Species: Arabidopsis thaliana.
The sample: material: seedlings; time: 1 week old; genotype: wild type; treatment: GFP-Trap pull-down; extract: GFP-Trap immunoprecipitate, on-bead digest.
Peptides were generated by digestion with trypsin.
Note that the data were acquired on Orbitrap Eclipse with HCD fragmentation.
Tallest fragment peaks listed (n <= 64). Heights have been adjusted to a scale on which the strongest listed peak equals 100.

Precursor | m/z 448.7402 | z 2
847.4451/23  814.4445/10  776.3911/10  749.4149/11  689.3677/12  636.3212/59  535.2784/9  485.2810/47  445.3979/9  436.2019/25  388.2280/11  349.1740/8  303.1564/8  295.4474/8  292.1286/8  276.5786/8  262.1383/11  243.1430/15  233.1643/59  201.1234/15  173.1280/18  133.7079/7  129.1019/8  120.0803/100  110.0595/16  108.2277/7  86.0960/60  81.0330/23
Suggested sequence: FITVSSDK
Est. probability: 0.99
Alternative assignments: none close
Modified residues: none
Monoisotopic mass: 895.4651 Da
Intensity explained: 63%
Observed mass: 895.466 Da
Interpreted peaks: immonium L/I 86.10; immonium F 120.08; y1-H2O 129.10; internal TV-CO 173.13; internal TV 201.12; a2 233.16; y2 262.14; y3 349.17; y4 436.20; y5 535.28; y6 636.32; y7 749.41